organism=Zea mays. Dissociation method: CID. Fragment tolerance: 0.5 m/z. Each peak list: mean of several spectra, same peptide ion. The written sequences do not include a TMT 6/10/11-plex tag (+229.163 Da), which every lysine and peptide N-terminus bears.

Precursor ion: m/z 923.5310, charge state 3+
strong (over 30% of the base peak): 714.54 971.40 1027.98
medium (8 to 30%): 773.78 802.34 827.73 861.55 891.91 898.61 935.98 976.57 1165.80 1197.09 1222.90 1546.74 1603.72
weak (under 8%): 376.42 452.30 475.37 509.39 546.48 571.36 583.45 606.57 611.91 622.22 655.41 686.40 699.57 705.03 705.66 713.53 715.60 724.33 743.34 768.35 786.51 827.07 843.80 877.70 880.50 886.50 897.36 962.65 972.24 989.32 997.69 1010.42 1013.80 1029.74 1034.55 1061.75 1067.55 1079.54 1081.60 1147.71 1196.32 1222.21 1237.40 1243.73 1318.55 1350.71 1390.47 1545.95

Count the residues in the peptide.
The peptide is 25 residues long.

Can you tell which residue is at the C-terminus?
K (lysine).

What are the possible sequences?
SFAAVGVDPAVM(+15.99)GVGPAVAIPAAVK [99%]

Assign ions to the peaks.
  1027.98 b(20)^2
  714.54 y(5)
  971.40 b(19)^2
  773.78 b(14)^2
  827.73 y(6)
  935.98 b(18)^2
  1197.09 b(24)^2
  1546.74 b(14)
  861.55 b(7)
  802.34 b(15)^2
  1165.80 y(10)
  1603.72 b(15)
  1222.90 y(11)
  898.61 y(7)
  976.57 b(8)
  1243.73 b(11)
  705.66 b(5)
  583.45 y(10)^2
  376.42 y(1)
  611.91 y(11)^2
  724.33 b(13)^2
  886.50 b(17)^2
  475.37 y(2)
  546.48 y(3)
  877.70 b(17)-H2O^2
  962.65 b(19)-H2O^2
  997.69 y(8)
  606.57 b(4)

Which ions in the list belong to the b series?
b4, b5, b7, b8, b11, b13, b14, b15, b17, b18, b19, b20 and b24.

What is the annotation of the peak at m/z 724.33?
m/z 724.33, ion b(13)^2, the first 13 residues (SFAAVGVDPAVMG), charge 2+.

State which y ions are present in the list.
y1, y2, y3, y5, y6, y7, y8, y10 and y11.